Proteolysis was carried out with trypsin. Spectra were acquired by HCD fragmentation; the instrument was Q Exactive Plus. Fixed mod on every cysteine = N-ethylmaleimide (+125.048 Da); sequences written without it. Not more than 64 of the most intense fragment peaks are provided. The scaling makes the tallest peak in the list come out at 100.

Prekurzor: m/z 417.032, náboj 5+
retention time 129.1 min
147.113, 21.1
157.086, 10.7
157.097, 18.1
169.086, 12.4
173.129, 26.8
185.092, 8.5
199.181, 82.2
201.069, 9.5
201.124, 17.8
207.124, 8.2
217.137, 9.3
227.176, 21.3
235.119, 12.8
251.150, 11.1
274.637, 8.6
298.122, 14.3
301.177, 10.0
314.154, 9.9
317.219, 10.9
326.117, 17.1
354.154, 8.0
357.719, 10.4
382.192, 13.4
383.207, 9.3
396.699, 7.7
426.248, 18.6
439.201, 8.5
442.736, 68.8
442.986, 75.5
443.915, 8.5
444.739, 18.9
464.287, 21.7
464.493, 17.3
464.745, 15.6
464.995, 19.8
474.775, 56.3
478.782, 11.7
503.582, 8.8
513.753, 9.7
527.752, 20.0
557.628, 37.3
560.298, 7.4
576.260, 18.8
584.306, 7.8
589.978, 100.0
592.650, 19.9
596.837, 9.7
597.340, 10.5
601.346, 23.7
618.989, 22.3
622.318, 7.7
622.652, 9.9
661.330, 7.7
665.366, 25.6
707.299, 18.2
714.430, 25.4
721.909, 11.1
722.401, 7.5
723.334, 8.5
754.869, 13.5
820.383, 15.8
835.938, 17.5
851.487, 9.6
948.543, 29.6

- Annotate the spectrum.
  y1+ 147.11; y3+ 317.22; y4+ 464.29; y5+ 601.35; y5++ 301.18; y6+ 714.43; y6++ 357.72; y7+ 851.49; y7++ 426.25; y8+ 948.54; y8++ 474.78; y10++ 596.84; y11++ 665.37; y11+++ 443.92; y12++ 721.91; y13++ 835.94; y13+++ 557.63; y14+++ 589.98; y15+++ 618.99; b2+ 227.18; a2+ 199.18; int(SP-CO) 157.10; int(LS-CO) 173.13; int(SP) 185.09; int(LS) 201.12; int(PH-CO) 207.12; int(PH) 235.12; int(LH) 251.15; int(PC-CO) 298.12; int(PC) 326.12; int(LHM) 382.19; int(PCL) 439.20; int(PCLH) 576.26; int(PCLHM) 707.30; int(PCLHML) 820.38; y10++ iso1 597.34

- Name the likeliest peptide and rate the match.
  LLSPCLHMLPHLHFGLK, 99%

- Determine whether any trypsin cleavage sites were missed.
  None.

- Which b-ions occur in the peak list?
  b2.

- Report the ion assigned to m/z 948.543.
  m/z 948.543 = y8+; the last 8 residues (PHLHFGLK), charge 1+.